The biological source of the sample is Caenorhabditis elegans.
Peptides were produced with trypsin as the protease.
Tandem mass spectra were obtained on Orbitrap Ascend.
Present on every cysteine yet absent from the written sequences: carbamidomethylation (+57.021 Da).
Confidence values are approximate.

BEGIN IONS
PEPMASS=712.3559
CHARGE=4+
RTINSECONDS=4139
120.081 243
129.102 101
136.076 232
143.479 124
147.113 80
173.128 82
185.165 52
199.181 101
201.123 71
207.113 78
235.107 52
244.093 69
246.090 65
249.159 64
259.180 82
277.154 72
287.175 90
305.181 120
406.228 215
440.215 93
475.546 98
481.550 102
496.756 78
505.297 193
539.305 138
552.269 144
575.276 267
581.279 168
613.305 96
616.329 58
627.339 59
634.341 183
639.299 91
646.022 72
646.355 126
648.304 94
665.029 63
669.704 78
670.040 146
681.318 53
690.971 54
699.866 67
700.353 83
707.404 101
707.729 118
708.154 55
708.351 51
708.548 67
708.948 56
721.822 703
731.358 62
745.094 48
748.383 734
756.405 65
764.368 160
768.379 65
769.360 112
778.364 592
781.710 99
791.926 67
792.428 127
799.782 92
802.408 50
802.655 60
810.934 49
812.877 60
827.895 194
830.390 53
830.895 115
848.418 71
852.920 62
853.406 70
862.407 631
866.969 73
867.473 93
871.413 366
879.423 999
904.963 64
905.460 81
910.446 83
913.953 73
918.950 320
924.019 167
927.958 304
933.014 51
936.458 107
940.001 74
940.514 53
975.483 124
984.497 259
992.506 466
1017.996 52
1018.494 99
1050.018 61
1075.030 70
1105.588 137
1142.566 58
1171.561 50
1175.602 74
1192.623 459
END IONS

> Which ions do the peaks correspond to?
147.113 = y1 +K, 305.181 = y3 +SA, 406.228 = y4 +T, 505.297 = y5 +V, 634.341 = y6 +E, 748.383 = y7 +N, 879.423 = y8 +M, 440.215 = y8++, 992.506 = y9 +L, 496.756 = y9++, 1105.588 = y10 +L, 1192.623 = y11 +S, 646.355 = y12++ +V, 648.304 = b11++, 721.822 = b12++ +M(+15.99), 481.550 = b12+++, 778.364 = b13++ +I, 827.895 = b14++ +V, 552.269 = b14+++, 871.413 = b15++ +S, 581.279 = b15+++, 927.958 = b16++ +L, 984.497 = b17++ +L, 1050.018 = b18++ +M, 700.353 = b18+++, 1171.561 = b20++ +NE, 129.102 = y1-H2O, 201.123 = y2-NH3, 616.329 = y6-H2O, 731.358 = y7-NH3, 975.483 = y9-NH3, 1175.602 = y11-NH3, 639.299 = b11-H2O++, 769.360 = b13-H2O++, 918.950 = b16-H2O++, 207.113 = int(YA-CO), 235.107 = int(YA), 244.093 = int(NE), 246.090 = int(MN), 120.081 = immonium F, 136.076 = immonium Y

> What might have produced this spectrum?
#1 EFDNKGVRDYAM(+15.99)IVSLLMNEVTSAK [confident, 99%]

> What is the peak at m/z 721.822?
The signal at m/z 721.822 is annotated b12++: the first 12 residues (EFDNKGVRDYAM), charge 2+.

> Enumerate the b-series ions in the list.
b11, b12, b13, b14, b15, b16, b17, b18 and b20.